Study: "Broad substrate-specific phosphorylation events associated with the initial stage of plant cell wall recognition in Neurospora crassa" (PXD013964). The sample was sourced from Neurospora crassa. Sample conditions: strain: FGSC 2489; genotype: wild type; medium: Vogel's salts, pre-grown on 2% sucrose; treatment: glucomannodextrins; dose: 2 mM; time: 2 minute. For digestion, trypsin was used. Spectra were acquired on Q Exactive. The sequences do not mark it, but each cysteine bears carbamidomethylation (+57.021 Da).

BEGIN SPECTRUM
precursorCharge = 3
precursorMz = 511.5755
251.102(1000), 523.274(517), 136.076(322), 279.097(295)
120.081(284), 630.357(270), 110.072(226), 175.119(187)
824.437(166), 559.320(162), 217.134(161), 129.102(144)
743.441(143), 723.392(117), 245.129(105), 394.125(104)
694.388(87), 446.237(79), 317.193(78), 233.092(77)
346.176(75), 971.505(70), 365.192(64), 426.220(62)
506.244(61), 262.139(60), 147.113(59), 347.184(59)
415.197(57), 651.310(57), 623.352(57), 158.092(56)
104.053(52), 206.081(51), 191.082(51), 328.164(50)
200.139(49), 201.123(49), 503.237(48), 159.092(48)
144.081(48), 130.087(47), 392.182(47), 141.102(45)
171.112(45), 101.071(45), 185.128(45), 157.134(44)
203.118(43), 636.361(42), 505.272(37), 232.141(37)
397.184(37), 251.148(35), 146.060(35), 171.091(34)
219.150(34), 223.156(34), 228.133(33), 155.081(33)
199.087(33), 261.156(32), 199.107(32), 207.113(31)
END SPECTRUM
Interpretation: DYDAPFTSIPGHGR
Certainty: very strong, 99%
Monoisotopic mass: 1531.7056 Da
Intensity explained: 62%
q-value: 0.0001
Protein: DUF1688-domain-containing protein (NCU01240, V5IMX0)
Residues: 135-148
Protein's organism: Neurospora crassa
Precursor neutral mass: 1531.705 Da
Order not fixed by the main ion series: D1-Y2, A4-P5, G11-H12
Fragment assignments: 110.072 is imm(H), 120.081 is imm(F), 136.076 is imm(Y), 155.081 is int. PG, 158.092 is y1-NH3, 175.119 is y1, 201.123 is int. SI, 217.134 is int. PF-CO, 232.141 is y2, 245.129 is int. PF, 251.102 is a2, 262.139 is y5++, 279.097 is b2, 328.164 is int. PFT-H2O, 346.176 is int. PFT, 394.125 is b3, 426.220 is y4, 506.244 is y5-NH3, 523.274 is y5, 636.361 is y6, 723.392 is y7, 824.437 is y8, 971.505 is y9